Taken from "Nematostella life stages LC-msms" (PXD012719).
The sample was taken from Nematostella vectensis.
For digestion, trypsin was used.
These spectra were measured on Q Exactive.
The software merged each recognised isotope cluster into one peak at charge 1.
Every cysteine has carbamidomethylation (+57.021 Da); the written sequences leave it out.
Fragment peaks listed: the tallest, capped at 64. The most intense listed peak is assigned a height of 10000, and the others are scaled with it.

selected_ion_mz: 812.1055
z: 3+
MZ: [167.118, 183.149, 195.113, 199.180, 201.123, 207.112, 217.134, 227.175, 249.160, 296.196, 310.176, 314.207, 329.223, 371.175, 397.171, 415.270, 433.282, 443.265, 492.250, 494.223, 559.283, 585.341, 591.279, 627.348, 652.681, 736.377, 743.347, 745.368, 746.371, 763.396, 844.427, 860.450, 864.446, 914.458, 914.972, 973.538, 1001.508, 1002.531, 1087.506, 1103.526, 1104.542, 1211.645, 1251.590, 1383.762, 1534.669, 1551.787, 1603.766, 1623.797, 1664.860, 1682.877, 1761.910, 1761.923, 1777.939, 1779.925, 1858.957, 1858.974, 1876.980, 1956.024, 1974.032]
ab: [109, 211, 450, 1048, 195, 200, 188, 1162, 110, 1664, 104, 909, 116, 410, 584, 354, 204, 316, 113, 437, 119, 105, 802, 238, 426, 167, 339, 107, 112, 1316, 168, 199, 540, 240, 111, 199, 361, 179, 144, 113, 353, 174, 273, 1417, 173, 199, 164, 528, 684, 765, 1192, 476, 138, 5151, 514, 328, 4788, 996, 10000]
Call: ILSFPPPPSN(+0.98)GLVLHTPENLYK
P(correct): 0.95
Other possibilities: none
Molecular formula: C115H176N26O32
Mass error: +0.1 ppm
Intensity explained: 81%
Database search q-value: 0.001
Precursor neutral mass: 2433.295 Da
Residues the ladder does not order: P8-N10, G11-L14, P17-L20, Y21-K22
Fragment annotation: y2 at 310.176; y6 at 763.396; y7 at 864.446; y8 at 1001.508; y12 at 1383.762; y15 at 1682.877; y16 at 1779.925; y17 at 1876.980; y18 at 1974.032; b2 at 227.175; b3 at 314.207; y6-NH3 at 746.371; y8-H2O^2 at 492.250; y15-H2O at 1664.860; y16-H2O at 1761.923; y17-H2O at 1858.974; y18-H2O at 1956.024; b3-H2O at 296.196; b4-H2O at 443.265; a2 at 199.180; int(PP-CO) at 167.118; int(PP) at 195.113; int(LS) at 201.123; int(PPSN(+0.98)) at 397.171; int(PPPSN(+0.98)) at 494.223; int(PPPPSN(+0.98)) at 591.279